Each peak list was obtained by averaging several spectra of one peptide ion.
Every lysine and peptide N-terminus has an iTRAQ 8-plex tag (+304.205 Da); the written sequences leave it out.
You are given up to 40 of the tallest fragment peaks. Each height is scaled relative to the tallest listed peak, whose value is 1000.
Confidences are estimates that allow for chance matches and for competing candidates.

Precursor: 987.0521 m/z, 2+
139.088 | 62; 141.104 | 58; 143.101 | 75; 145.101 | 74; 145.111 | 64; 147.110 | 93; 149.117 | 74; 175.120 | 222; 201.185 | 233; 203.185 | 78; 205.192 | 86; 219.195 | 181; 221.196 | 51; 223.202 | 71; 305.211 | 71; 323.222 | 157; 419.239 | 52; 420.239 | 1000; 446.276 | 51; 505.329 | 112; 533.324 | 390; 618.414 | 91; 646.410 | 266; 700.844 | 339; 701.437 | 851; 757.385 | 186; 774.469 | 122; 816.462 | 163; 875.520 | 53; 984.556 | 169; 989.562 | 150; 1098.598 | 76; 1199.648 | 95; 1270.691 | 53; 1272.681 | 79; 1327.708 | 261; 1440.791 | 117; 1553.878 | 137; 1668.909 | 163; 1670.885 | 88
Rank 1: DLLGATNPAN(deam)ALAGTLR
Est. probability: 99%
Formula: C78[13C]7H145N24[15N]O28
Calculated mass: 1972.0896 Da
Protein: Nucleoside diphosphate kinase (ndk, P0A763)
Location: 88-104
Protein's organism: Escherichia coli
Fragment ions:
ion	m/z
y1	175.120
y4	446.276
y7	701.437
y8	816.462
y10	984.556
y11	1098.598
y12	1199.648
y13	1270.691
y14	1327.708
y15	1440.791
y16	1553.878
b1	420.239
b2	533.324
b3	646.410
b5	774.469
b6	875.520
b7	989.562
b10	1272.681
a2	505.329
a3	618.414
cleaved tag	305.211

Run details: The sample was taken from Escherichia coli. Fragmentation method: HCD.